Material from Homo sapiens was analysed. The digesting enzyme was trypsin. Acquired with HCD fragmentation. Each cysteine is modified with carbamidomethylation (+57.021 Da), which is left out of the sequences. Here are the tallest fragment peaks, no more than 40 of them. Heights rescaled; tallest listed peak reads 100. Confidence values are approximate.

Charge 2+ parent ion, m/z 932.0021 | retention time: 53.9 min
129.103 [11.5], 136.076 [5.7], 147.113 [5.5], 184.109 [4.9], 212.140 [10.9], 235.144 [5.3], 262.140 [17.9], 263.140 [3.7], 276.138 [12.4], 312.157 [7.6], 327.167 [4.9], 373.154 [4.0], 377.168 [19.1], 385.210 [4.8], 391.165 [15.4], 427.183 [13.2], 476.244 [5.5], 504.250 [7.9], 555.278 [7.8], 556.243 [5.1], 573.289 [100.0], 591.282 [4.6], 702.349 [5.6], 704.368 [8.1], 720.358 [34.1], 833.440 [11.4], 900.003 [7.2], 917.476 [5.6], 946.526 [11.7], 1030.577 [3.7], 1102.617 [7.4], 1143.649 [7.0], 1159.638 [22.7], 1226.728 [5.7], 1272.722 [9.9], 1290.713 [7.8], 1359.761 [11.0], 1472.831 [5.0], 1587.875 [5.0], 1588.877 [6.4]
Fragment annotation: 147.113 -> y(1), 262.140 -> y(2), 377.168 -> y(3), 573.289 -> y(5), 720.358 -> y(6), 833.440 -> y(7), 946.526 -> y(8), 1102.617 -> y(10), 1159.638 -> y(11), 1272.722 -> y(12), 1359.761 -> y(13), 1472.831 -> y(14), 1587.875 -> y(15), 276.138 -> b(2), 391.165 -> b(3), 504.250 -> b(4), 591.282 -> b(5), 704.368 -> b(6), 917.476 -> b(9), 1143.649 -> b(11), 1290.713 -> b(12), 129.103 -> y(1)-H2O, 555.278 -> y(5)-H2O, 702.349 -> y(6)-H2O, 212.140 -> b(2)-CH4SO, 327.167 -> b(3)-CH4SO, 373.154 -> b(3)-H2O, 900.003 -> parent-CH4SO++, 312.157 -> internal PVD, 427.183 -> internal PVDD, 1588.877 -> y(15) iso1
Putative peptide: M[Oxidation]KDLSLGGVLLFPVDDK [99%]
Chemical formula: C84H139N19O26S; Theoretical neutral mass: 1861.9859 Da; Intensity explained: 90%; Cleavages seen: 13 of 16; From protein: Chromodomain-helicase-DNA-binding protein 1-like (CHD1L, Q86WJ1); Organism: Homo sapiens; Observed mass: 1861.990 Da; Order not fixed by the main ion series: M1-K2, G8-V9, P13-V14